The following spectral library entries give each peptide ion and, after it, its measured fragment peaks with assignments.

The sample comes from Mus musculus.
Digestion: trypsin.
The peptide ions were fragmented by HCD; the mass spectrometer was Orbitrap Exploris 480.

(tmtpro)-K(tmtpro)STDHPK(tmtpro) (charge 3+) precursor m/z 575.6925
[548.377, 100.0] y2
[782.966, 68.0]
[520.820, 53.2] b4^2
[782.468, 44.7]
[1404.786, 43.1]
[1402.788, 30.6]
[880.494, 30.3]
[685.438, 29.2] y3
[879.495, 25.7]
[1017.555, 25.6]
[532.345, 24.1]
[451.323, 21.9] y1
[1408.806, 20.9]
[989.555, 19.8]
[781.972, 18.2]
[589.351, 17.6] b5^2
[1040.632, 17.0] b4
[156.078, 16.2]
[1400.795, 15.7]
[175.120, 15.3]
[988.554, 15.3] y6
[1016.556, 14.7]
[233.182, 13.8]
[1177.690, 13.6] b5
[305.215, 12.3] whole tag
[387.240, 11.6]
[388.291, 11.3]
[706.430, 11.2]
[235.121, 11.2]
[226.157, 10.5]
[773.954, 10.2]
[388.237, 10.1]
[230.172, 10.1]
[1385.763, 9.5]
[281.138, 7.9]
[159.093, 7.6]
[649.419, 7.2]
[569.687, 7.0] parent-18^3
[667.427, 6.8] y3-18
[267.111, 6.8]
[179.171, 6.6]
[369.265, 6.5] b1^2
[1015.558, 6.4]
[836.470, 6.3]
[1332.748, 6.3]
[646.880, 6.2]
[213.088, 6.2]
[379.254, 6.0]
[370.213, 5.9]
[525.298, 5.9]
[878.502, 5.9]
[390.250, 5.8]
[284.126, 5.4]
[746.947, 5.3]
[186.125, 5.2]
[1432.778, 5.0]
[737.523, 5.0] b1
[1149.699, 4.9] a5
[143.083, 4.7]
[386.243, 4.6]
[120.082, 4.5]
[524.301, 4.5]
[1431.790, 4.2]
[1331.753, 4.2]
Assignment confidence: 90%

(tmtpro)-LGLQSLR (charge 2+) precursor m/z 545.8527
[935.579, 100.0]
[934.574, 66.8]
[933.571, 60.0]
[929.562, 53.4]
[175.120, 44.0] y1
[588.408, 25.2] b3
[475.324, 24.4] b2
[918.552, 15.3]
[803.500, 14.1] b5
[673.404, 13.8] y6
[928.565, 12.4]
[716.468, 11.7] b4
[916.547, 10.9]
[158.094, 10.2] y1-17
[785.490, 9.6] b5-18
[418.302, 9.5] b1
[861.534, 8.5]
[912.538, 8.5]
[961.567, 8.2]
[358.211, 7.0] y3-17
[271.179, 6.3] y2-17
[230.172, 6.2]
[288.205, 6.0] y2
[964.576, 5.9]
[503.297, 5.2] y4
[305.217, 5.1] whole tag
[393.248, 5.0]
[560.414, 4.9] a3
[173.130, 4.5]
[201.125, 4.2]
[486.270, 4.1] y4-17
[605.434, 4.1]
[390.306, 4.1] a1
[375.237, 3.9] y3
[536.847, 3.9] parent-18^2
[843.511, 3.8]
[858.523, 3.4]
[914.533, 3.3]
[958.556, 3.3]
[386.207, 3.3] GLQS internal
[198.089, 3.1]
[960.560, 3.0]
[299.173, 2.9] GLQ internal
[656.380, 2.9] y6-17
[266.152, 2.5]
[648.381, 2.4]
[911.543, 2.4]
[156.114, 2.3]
[616.383, 2.3] y5
[346.152, 2.3]
[915.554, 2.2]
[957.556, 2.2]
[401.721, 2.2]
[840.496, 2.2]
[216.099, 2.2]
[549.343, 2.2]
[933.510, 2.1]
[688.474, 2.1] a4
[171.114, 2.0]
[123.118, 2.0]
[233.182, 1.9]
[905.560, 1.9]
[758.479, 1.9]
[329.185, 1.9] LQS internal
Assignment confidence: 99%

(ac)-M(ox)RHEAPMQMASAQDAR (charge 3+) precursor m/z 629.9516
[246.158, 100.0] y2
[597.795, 90.4]
[683.297, 82.4] b5
[718.352, 77.2] y7
[849.394, 76.0] y8
[342.152, 72.1] b5^2
[647.315, 68.7] y6
[175.120, 53.3] y1
[390.679, 49.7] b6^2
[619.299, 40.7] b5-64
[306.634, 35.0] b4^2
[911.393, 31.0] b7
[1039.462, 30.7]
[977.453, 30.4] y9
[357.162, 26.2] PMQ internal
[310.153, 25.9]
[612.259, 25.4] b4
[1038.458, 24.8]
[1033.447, 23.3]
[548.260, 22.3] b4-64
[560.282, 21.1] y5
[520.230, 20.1] b8^2
[153.103, 19.7]
[300.157, 18.4]
[483.216, 17.5] b3
[1037.456, 16.3]
[847.394, 15.8] b7-64
[819.399, 15.6]
[677.348, 15.4]
[201.107, 15.1] PM-28 internal
[506.232, 15.1]
[158.093, 15.0] y1-17
[518.243, 14.5]
[960.431, 14.0] y9-17
[591.304, 14.0]
[655.302, 13.1] a5
[464.713, 11.9]
[260.108, 11.8] MQ internal
[246.129, 11.7]
[456.200, 11.5] b7^2
[292.636, 11.1]
[489.246, 10.7] y4
[229.102, 10.6] PM internal
[282.158, 10.3] b2-64
[336.223, 10.2]
[328.155, 10.1]
[975.452, 9.8] b8-64
[358.680, 9.4]
[883.400, 9.1] a7
[339.168, 9.0]
[1109.500, 8.8] y10 13C
[1108.492, 8.5] y10
[315.132, 8.0] AQD internal
[361.186, 7.9] y3
[442.202, 7.8]
[305.217, 7.6]
[597.823, 7.5]
[1205.543, 7.3] y11
[553.780, 7.3]
[492.143, 6.9]
[520.266, 6.8]
[1032.453, 6.7]
[584.264, 6.5] a4
[947.460, 6.4]
Assignment confidence: 99%

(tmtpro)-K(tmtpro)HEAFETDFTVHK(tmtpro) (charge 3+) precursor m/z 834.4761
[588.383, 100.0] y2
[451.323, 71.7] y1
[783.930, 61.4] b8^2
[1171.144, 40.2]
[898.984, 31.2] b10-18^2
[305.216, 27.5] whole tag
[502.316, 26.9] b3^2
[675.892, 25.7] b6^2
[294.695, 23.8] y2^2
[788.502, 23.2] y4
[230.172, 21.3]
[388.290, 20.8]
[687.453, 20.7] y3
[935.571, 20.5] y5
[1170.647, 20.2]
[611.370, 19.0] b5^2
[737.521, 18.6] b1
[857.465, 17.7] b9^2
[537.835, 16.9] b4^2
[742.485, 16.5]
[907.987, 16.3] b10^2
[437.795, 15.4] b2^2
[615.856, 15.1]
[650.368, 14.8]
[1151.647, 13.9] y7
[1050.598, 11.9] y6
[233.182, 11.6]
[843.466, 11.4]
[1764.897, 11.0] y12
[2181.137, 10.8]
[1162.137, 10.6]
[232.179, 9.9]
[1566.853, 9.4] b8
[1498.801, 8.9] y10
[1427.760, 8.8] y9
[1406.717, 8.6]
[1412.734, 8.0]
[1003.627, 8.0] b3
[726.416, 7.7] b7^2
[1074.664, 7.6] b4
[1280.689, 7.5] y8
[885.977, 7.1]
[1164.642, 6.9]
[1170.146, 6.7]
[2193.163, 6.7]
[775.428, 6.5] b8-18^2 13C
[1026.551, 6.5]
[2191.165, 6.4]
[828.473, 6.4] parent-18^3
[1506.875, 6.3]
[874.582, 6.2] b2
[570.372, 6.2] y2-18
[344.230, 6.1] y3^2
[597.372, 6.0]
[1405.715, 5.9]
[1350.773, 5.7] b6
[814.009, 5.6]
[893.991, 5.6]
[948.516, 5.6] b11-18^2
[523.836, 5.5]
[792.442, 5.5]
[1035.057, 5.4]
[717.408, 5.3] b7-18^2
[774.923, 5.2] b8-18^2
Assignment confidence: 99%